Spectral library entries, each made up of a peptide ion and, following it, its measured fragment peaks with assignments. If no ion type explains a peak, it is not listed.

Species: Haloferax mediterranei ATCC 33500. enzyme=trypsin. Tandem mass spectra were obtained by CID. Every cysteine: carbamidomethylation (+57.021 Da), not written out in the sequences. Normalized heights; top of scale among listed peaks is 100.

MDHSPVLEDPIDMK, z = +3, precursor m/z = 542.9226
60.04 23 imm S
70.06 25 imm P
72.08 100 imm V
86.10 82 imm L/I
88.04 11 imm D
102.05 69 imm E
104.05 39 imm M
110.07 30 imm H
147.11 12 y1
302.16 67 y5(2+)
326.17 25 internal DPI
358.16 25 internal LED
384.13 17 b3
390.69 16 b7(2+)
393.18 16 y3
441.19 11 internal DPID
471.16 19 b4
568.21 14 b5
603.32 52 y5
667.29 56 b6
718.34 35 y6
780.37 15 b7
847.38 24 y7
Confidence: 0.99

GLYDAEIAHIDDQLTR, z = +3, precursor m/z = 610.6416
86.10 31 imm L/I
101.07 4 imm Q
110.07 15 imm H
136.08 42 imm Y
143.12 100 a2
144.12 3 a2 iso1
175.12 3 y1
279.10 4 internal YD
350.13 3 internal YDA
389.25 4 y3
449.21 7 b4
534.77 6 y9(2+)
553.94 23 y14(3+)
591.32 7 y10(2+)
604.97 4 parent-NH3(3+)
632.33 4 y5
655.83 11 y11(2+)
691.36 9 y12(2+)
747.36 3 y6
748.87 29 y13(2+)
830.40 24 y14(2+)
1068.55 7 y9
Confidence: 0.99

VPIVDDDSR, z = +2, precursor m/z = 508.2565
70.06 100 imm P
86.10 18 imm L/I
197.13 78 b2
262.15 63 y2
310.22 8 b3
410.20 15 y7(2+)
458.72 77 y8(2+)
492.20 29 y4
499.25 92 parent-H2O(2+)
607.23 46 y5
706.30 100 y6
819.37 61 y7
916.44 20 y8
Confidence: 0.99